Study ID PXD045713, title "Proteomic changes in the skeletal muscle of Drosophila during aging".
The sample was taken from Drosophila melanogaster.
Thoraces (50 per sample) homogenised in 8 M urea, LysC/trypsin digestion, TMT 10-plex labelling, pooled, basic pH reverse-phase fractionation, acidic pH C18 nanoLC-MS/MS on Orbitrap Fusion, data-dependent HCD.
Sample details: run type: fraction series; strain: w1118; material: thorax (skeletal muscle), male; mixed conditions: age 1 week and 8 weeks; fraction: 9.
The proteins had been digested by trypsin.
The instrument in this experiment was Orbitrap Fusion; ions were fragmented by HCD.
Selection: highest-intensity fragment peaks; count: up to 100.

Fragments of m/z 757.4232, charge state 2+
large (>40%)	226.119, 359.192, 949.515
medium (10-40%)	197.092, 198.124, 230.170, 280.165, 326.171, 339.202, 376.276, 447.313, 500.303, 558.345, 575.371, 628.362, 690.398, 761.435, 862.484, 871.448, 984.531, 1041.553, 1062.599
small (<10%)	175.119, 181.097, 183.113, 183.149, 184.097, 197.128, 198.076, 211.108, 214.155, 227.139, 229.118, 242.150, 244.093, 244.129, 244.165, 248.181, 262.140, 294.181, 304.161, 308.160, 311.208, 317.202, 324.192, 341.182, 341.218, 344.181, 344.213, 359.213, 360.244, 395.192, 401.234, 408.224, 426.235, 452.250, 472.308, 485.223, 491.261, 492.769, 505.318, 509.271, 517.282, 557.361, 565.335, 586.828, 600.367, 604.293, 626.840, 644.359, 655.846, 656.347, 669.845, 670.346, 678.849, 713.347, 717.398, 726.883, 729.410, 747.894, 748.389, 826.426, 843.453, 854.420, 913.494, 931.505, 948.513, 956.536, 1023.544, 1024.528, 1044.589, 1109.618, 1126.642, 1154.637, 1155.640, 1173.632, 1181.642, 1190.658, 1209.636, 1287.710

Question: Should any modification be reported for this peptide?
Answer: Yes: acetylation on the N-terminus and a TMT 6/10/11-plex tag on K12.

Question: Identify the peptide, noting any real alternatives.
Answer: (ac)-ALPQISTADQAK(tmt), probability 99%

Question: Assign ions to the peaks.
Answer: [(376.28, "y1"), (447.31, "y2"), (575.37, "y3"), (690.40, "y4"), (761.44, "y5"), (862.48, "y6"), (949.52, "y7"), (1062.60, "y8"), (1190.66, "y9"), (1287.71, "y10"), (644.36, "y10^2+"), (227.14, "b2"), (324.19, "b3"), (452.25, "b4"), (565.34, "b5"), (557.36, "y3-H2O"), (558.35, "y3-NH3"), (931.51, "y7-H2O"), (1044.59, "y8-H2O"), (1173.63, "y9-NH3"), (586.83, "y9-H2O^2+"), (339.20, "int(LPQ)"), (426.24, "int(PQIS)"), (230.17, "whole tag")]